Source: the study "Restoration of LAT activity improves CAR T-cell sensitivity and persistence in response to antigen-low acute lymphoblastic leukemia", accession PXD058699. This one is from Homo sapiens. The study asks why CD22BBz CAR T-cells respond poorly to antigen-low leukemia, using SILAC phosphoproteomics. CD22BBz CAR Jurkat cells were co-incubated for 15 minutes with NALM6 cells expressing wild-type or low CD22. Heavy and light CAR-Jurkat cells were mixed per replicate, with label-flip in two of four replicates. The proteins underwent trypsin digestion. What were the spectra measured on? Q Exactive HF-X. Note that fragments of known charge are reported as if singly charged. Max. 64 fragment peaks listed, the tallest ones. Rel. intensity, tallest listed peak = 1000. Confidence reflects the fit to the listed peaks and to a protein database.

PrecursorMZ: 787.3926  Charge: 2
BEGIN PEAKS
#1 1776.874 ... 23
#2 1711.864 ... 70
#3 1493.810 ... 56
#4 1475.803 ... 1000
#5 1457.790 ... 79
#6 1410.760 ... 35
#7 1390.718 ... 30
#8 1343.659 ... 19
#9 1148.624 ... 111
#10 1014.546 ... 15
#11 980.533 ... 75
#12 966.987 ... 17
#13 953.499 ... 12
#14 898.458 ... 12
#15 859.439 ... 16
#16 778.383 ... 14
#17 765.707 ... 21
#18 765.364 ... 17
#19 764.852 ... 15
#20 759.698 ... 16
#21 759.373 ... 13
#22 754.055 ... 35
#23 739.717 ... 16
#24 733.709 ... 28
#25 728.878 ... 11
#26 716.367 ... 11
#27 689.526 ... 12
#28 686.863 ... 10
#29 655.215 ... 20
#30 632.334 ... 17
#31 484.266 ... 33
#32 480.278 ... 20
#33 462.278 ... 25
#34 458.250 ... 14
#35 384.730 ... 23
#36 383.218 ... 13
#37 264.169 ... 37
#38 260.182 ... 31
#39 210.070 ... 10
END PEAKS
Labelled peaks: 384.73 [y7^2+]; 462.28 [y4]; 632.33 [y12-H3PO4^2+]; 778.38 [p-H2O^2+]; 980.53 [y9]; 1014.55 [b10-H3PO4]; 1148.62 [y11-H3PO4]
Top hit: LVDVS[Phospho]PDR[Label:13C(6)]GSPPSR[Label:13C(6)]
Certainty: probable, 85%
Molecular formula: C50[13C]12H105N20O25P; Precursor error: +0.4 ppm; Explained intensity: 14%; Bond coverage: 3 of 13; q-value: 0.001; Source protein: G2 and S phase-expressed protein 1 (GTSE1, Q9NYZ3); Protein positions: 590-603; Organism: Homo sapiens; Precursor neutral mass: 1572.771 Da; Order not fixed by the main ion series: L1-S5, P6-D7, R8-S10, P11-R14